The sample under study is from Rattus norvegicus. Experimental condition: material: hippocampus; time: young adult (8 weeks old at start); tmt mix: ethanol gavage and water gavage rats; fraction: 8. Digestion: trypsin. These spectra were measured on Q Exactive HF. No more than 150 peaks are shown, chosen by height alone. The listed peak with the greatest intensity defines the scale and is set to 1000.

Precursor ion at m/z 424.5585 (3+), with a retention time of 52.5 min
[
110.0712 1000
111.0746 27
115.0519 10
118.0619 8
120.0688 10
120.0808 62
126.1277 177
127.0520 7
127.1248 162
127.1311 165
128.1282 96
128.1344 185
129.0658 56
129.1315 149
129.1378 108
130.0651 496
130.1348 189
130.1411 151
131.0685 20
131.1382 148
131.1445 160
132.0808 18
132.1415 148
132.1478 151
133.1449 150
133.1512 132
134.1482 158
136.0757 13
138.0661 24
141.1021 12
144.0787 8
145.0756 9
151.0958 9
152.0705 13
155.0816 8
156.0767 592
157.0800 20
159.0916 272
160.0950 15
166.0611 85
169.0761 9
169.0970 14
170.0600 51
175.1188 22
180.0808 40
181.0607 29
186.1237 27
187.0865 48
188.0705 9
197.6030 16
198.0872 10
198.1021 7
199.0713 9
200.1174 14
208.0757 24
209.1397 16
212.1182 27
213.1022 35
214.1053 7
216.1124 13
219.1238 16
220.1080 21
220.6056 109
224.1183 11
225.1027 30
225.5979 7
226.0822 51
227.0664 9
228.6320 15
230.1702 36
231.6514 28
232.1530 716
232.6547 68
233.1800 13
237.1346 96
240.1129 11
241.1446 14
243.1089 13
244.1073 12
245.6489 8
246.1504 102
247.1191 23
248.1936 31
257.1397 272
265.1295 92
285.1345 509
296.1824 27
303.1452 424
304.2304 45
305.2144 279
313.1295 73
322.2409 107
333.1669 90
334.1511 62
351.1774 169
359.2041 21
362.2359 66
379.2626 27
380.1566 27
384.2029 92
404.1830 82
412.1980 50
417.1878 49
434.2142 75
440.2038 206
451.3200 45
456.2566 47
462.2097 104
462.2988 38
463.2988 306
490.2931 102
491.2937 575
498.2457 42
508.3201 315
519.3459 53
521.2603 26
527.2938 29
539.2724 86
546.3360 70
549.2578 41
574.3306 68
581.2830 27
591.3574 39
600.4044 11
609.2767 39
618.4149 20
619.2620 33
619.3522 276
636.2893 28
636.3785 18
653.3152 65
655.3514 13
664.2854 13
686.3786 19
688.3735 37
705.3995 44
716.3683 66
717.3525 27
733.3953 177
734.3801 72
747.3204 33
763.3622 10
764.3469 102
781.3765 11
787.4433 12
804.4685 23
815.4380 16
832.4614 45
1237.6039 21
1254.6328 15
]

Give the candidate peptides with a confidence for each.
(tmtpro)-WQNVHFH - firm

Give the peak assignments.
- 110.0712: imm H
- 111.0746: imm H 13C
- 120.0808: imm F
- 126.1277: tag reporter
- 127.1248: tag reporter
- 127.1311: tag reporter
- 128.1282: tag reporter
- 128.1344: tag reporter
- 129.1315: tag reporter
- 129.1378: tag reporter
- 130.1348: tag reporter
- 130.1411: tag reporter
- 131.1382: tag reporter
- 131.1445: tag reporter
- 132.1415: tag reporter
- 132.1478: tag reporter
- 133.1449: tag reporter
- 133.1512: tag reporter
- 134.1482: tag reporter
- 138.0661: y1-H2O
- 156.0767: y1
- 157.0800: y1 13C
- 159.0916: imm W
- 160.0950: imm W 13C
- 209.1397: VH-CO internal
- 220.6056: y3²⁺
- 237.1346: VH internal
- 243.1089: QN internal
- 285.1345: y2-H2O
- 303.1452: y2
- 305.2144: intact tag
- 351.1774: NVH internal
- 384.2029: VHF internal
- 440.2038: y3
- 463.2988: a1
- 491.2937: b1
- 498.2457: NVHF internal
- 521.2603: y4-H2O
- 539.2724: y4
- 591.3574: a2
- 619.3522: b2
- 636.2893: y5-NH3
- 653.3152: y5
- 705.3995: a3
- 716.3683: b3-NH3
- 733.3953: b3
- 764.3469: y6-NH3
- 781.3765: y6
- 804.4685: a4
- 815.4380: b4-NH3
- 832.4614: b4

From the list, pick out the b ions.
b1, b2, b3 and b4.